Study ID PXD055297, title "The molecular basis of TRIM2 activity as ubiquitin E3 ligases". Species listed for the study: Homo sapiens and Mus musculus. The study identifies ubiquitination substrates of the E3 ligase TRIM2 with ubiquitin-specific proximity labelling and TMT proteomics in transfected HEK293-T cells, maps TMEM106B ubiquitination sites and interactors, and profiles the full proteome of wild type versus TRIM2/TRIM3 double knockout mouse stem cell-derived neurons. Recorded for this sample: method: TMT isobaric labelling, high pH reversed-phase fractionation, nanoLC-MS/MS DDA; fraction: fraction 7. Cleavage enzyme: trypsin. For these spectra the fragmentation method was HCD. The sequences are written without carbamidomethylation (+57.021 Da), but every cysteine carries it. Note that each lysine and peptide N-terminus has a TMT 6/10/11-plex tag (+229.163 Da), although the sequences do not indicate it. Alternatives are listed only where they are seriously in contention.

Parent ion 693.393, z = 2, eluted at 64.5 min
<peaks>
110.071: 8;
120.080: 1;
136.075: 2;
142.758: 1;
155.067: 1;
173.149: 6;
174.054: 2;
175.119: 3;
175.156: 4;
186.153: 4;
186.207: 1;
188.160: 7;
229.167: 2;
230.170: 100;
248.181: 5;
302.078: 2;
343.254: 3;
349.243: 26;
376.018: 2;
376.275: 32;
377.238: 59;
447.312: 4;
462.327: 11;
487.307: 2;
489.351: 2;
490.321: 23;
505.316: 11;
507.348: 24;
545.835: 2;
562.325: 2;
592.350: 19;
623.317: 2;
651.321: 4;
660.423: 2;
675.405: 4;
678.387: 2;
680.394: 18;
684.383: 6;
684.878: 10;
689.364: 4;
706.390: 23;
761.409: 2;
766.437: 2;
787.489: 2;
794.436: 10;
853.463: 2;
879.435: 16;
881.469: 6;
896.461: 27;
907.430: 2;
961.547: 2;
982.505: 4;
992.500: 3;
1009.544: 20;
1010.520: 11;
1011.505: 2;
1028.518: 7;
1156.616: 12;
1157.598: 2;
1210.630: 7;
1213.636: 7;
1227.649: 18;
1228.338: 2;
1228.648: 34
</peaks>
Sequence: FIW[Trp->Kynurenin]NSEK
Confidence: 0.90
PTMs: oxidation to kynurenine on W3; Formula: C59[13C]8H102N12[15N]2O17; Backbone bonds with an ion: 6 of 6
Annotated peaks: [(120.080, "F immonium"), (230.170, "cleaved tag"), (349.243, "a1"), (376.275, "y1"), (377.238, "b1"), (462.327, "a2"), (487.307, "y2-18"), (490.321, "b2"), (505.316, "y2"), (592.350, "y3"), (680.394, "b3"), (684.383, "p-18^2"), (684.878, "p-17^2"), (689.364, "y4-17"), (706.390, "y4"), (766.437, "a4"), (794.436, "b4"), (879.435, "y5-17"), (881.469, "b5"), (896.461, "y5"), (992.500, "b6-18"), (1009.544, "y6")]